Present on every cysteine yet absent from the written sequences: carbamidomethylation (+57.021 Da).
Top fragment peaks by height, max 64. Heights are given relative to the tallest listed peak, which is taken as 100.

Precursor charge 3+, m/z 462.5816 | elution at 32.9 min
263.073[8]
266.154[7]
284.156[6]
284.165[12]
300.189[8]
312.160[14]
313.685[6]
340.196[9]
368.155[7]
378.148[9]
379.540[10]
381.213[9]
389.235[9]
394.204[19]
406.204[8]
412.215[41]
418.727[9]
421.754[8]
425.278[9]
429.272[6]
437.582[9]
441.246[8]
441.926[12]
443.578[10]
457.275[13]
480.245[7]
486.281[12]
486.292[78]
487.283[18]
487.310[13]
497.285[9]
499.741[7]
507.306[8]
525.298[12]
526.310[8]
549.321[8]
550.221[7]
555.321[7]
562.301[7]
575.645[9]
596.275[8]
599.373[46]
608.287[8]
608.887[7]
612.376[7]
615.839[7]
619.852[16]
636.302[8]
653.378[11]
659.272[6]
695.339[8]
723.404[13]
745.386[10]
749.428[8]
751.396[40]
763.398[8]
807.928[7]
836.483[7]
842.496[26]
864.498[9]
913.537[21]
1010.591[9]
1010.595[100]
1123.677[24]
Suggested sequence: M[Oxidation]DIPADKIPELK [99%]
Mods: oxidation on M1
Chemical formula: C61H104N14O20S
Calculated mass: 1384.7272 Da
Bonds covered: 9 of 11
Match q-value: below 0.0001
Measured neutral mass: 1384.723 Da
Marked peaks: [(486.292, "y4"), (599.373, "y5"), (842.496, "y7"), (1123.677, "y10"), (913.537, "y8"), (619.852, "y11 2+"), (457.275, "y8 2+"), (497.285, "y9-NH3 2+"), (1010.591, "y9"), (389.235, "y3"), (263.073, "b2"), (300.189, "y5 2+"), (421.754, "y7 2+"), (480.245, "b5-CH4SO"), (659.272, "b6")]

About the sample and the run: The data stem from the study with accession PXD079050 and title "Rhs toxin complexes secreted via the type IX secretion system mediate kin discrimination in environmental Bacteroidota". Sample source (organism): Chryseobacterium nematophagum. Sample conditions: material: culture supernatant (secreted proteins); genotype: wild type; time: overnight culture; extract: TCA precipitation. Enzymatic digestion was performed using trypsin. Which instrument? timsTOF HT.